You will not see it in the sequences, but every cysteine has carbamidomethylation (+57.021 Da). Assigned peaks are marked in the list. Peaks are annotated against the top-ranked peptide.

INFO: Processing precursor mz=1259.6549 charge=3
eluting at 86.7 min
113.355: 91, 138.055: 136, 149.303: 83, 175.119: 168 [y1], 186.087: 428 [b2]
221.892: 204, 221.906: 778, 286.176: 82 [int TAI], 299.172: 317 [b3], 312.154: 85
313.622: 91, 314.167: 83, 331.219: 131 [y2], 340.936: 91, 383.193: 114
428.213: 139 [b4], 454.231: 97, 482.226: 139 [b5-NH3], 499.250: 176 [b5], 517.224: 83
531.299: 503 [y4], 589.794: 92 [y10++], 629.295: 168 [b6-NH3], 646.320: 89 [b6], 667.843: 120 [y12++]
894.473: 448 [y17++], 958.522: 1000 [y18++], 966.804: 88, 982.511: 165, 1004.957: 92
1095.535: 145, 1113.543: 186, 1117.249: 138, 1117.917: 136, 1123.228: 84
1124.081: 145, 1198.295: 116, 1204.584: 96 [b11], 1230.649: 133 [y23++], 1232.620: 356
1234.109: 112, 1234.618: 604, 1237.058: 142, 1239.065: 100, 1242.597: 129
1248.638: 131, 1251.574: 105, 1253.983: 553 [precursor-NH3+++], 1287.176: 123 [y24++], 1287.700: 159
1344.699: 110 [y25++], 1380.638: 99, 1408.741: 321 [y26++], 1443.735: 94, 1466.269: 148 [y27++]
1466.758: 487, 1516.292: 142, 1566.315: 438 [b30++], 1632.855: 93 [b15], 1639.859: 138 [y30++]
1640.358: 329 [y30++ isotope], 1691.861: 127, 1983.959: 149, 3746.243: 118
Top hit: ANLEAFTVDKDITLTNDKPATAIGVIGNFTDAERR
Reliability: very high, 99%
Lower-ranked matches: none found
Modified residues: none
Formula: C164H266N46O56
Theoretical neutral mass: 3775.9381 Da
Mass error: +1.3 ppm
Species: Homo sapiens
Neutral mass: 3775.943 Da

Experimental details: This sample is of Homo sapiens origin. The sample: material: kidney tissue; method: LC-MS/MS, Q Exactive HF. Protein cleavage by trypsin. The technique used to fragment the peptides was HCD.